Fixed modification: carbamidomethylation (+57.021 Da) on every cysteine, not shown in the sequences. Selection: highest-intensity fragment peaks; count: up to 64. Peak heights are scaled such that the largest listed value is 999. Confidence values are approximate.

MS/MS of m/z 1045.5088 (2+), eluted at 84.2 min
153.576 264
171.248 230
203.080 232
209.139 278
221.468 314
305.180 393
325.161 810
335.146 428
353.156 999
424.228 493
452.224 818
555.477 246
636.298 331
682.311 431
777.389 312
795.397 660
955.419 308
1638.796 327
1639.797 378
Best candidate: GASHVETLINLTSMMEASAK 90%
Theoretical neutral mass: 2089.0184 Da
Matched intensity: 81%
Protein match: Lipoprotein (NITMOv2_4118, A0A0K2GHS3)
Residues: 37-56
Organism: Nitrospira moscoviensis
Order taken from the database: G1-H4, E6-T7, I9-L11, T12-M14, M15-A17, S18-K20
Labelled peaks: y3 (305.180), y6 (636.298), y9 (955.419), y15 (1638.796), b4 (353.156), b5 (452.224), b7 (682.311), b8 (795.397), b4-H2O (335.146), b8-H2O (777.389), a4 (325.161), a5 (424.228), y15 13C (1639.797)

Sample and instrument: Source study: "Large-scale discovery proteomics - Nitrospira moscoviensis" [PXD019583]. The sample was prepared from Nitrospira moscoviensis. Sample details: run type: fraction series; strain: M-1; genome: NZ_CP011801.1; material: cells; medium: NOB mineral salts medium with nitrite; setting: membrane bioreactor, steady state; extract: soluble protein fraction, high pH reversed-phase fractionated; fraction: high pH fraction 7. The digestion used trypsin. The mass spectrometer was Q Exactive.